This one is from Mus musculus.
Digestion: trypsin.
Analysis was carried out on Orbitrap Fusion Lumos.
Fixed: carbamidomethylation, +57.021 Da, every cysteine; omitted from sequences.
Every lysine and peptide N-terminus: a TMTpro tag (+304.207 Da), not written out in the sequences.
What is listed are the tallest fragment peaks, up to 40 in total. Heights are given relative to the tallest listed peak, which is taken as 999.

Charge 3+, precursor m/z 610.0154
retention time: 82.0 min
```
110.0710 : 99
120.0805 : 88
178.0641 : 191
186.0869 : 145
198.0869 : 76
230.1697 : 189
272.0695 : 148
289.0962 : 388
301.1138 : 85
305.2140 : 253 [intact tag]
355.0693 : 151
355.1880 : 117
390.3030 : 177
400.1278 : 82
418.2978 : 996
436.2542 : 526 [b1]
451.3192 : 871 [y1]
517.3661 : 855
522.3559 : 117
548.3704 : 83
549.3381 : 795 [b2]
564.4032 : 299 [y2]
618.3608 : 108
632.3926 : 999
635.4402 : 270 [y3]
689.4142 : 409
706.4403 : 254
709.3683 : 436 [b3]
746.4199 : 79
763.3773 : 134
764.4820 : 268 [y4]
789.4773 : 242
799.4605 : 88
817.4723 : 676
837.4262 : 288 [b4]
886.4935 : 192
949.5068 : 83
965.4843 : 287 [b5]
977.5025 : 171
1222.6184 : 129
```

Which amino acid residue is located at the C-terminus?
K, lysine.

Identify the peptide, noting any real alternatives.
1. MICQQVEAIK	99%

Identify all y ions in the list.
y1, y2, y3 and y4.